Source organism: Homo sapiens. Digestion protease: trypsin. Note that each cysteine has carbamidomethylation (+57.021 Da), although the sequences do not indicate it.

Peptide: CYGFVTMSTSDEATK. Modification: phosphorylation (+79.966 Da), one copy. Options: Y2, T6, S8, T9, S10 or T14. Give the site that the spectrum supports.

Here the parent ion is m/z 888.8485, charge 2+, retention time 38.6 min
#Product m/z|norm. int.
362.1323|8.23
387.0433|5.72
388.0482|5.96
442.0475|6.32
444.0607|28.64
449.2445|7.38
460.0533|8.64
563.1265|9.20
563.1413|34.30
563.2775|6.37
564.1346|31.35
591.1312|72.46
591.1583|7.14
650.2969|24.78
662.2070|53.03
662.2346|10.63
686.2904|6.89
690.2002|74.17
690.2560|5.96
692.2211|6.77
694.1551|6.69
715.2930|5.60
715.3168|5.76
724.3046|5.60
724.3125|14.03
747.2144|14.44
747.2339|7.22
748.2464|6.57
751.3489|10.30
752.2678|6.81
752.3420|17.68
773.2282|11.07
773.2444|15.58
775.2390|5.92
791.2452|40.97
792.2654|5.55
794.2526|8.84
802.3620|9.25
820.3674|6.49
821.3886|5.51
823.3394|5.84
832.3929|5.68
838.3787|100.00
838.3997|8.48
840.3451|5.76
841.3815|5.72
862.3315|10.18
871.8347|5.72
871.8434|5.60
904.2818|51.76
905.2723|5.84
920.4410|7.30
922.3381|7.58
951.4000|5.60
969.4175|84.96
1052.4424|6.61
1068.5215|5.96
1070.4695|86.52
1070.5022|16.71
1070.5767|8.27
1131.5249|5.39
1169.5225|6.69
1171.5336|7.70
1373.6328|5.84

Compatible with y10+ at 1070.4695, y11+ at 1169.5225 and y13+ at 1373.6328: Y2. Not compatible: T6. The ions y8+ at 838.3787, y9+ at 969.4175 and y10+ at 1070.4695 fit Y2 and not S8. Compatible with y8+ at 838.3787, y9+ at 969.4175 and y10+ at 1070.4695: Y2. Not compatible: T9. It is on Y2, making the peptide CY[+79.9663]GFVTMSTSDEATK.

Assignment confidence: very high
Ions assigned: y5+ = 563.28; y6+ = 650.30; y7+ = 751.35; y8+ = 838.38; y9+ = 969.42; y10+ = 1070.47; y11+ = 1169.52; y13+ = 1373.63; y8-H2O+ = 820.37; y9-H2O+ = 951.40; y10-H2O+ = 1052.44